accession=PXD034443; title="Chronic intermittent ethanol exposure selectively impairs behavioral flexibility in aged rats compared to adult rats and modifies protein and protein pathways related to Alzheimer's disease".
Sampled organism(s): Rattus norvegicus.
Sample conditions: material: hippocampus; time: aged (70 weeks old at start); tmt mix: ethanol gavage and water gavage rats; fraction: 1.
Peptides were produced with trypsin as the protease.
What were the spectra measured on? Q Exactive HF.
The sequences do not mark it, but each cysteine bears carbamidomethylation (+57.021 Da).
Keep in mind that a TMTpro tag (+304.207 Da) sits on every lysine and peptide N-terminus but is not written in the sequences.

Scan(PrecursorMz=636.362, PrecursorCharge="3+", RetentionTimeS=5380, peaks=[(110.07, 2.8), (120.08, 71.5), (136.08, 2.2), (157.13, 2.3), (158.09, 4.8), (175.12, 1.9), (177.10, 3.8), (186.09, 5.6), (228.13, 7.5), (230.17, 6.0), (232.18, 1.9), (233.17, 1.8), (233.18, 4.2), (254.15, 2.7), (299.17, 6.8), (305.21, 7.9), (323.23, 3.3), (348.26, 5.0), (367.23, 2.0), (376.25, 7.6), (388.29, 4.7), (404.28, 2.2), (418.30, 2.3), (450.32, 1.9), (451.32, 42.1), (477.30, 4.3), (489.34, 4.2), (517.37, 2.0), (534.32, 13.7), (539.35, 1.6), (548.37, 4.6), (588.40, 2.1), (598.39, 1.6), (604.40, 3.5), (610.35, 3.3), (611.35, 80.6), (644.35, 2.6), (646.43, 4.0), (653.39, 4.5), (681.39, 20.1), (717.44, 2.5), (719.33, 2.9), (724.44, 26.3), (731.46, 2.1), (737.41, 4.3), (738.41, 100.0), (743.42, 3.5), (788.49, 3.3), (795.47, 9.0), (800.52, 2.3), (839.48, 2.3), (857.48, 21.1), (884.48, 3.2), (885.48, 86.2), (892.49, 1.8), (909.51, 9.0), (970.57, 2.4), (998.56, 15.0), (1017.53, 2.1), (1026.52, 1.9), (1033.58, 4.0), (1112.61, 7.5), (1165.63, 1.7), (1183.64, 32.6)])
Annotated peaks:
- 120.08: immonium F
- 158.09: int NA-CO
- 186.09: int NA
- 228.13: int LN
- 299.17: int LNA
- 305.21: whole tag
- 348.26: a(1)+
- 376.25: b(1)+
- 451.32: y(1)+
- 477.30: b(2)+
- 534.32: b(3)+
- 611.35: y(2)+
- 653.39: a(4)+
- 681.39: b(4)+
- 724.44: y(3)+
- 738.41: b(5)+
- 795.47: y(4)+
- 857.48: a(6)+
- 885.48: b(6)+
- 892.49: y(5)-NH3+
- 909.51: y(5)+
- 970.57: a(7)+
- 998.56: b(7)+
- 1112.61: b(8)+
- 1165.63: b(9)-H2O+
- 1183.64: b(9)+
Likeliest peptide: ATGFGFLNALCK
Estimated confidence: near certain
Other possibilities: none found
Molecular formula: C75[13C]14H141N17[15N]4O22S
Theoretical neutral mass: 1906.0632 Da
Share of listed intensity explained: 84%
Bond coverage: 11 of 11
Source protein: Synaptic vesicle glycoprotein 2C (Sv2c, Q9Z2I6)
Residues: 668-679
Taxon: Rattus norvegicus
Precursor neutral mass: 1906.064 Da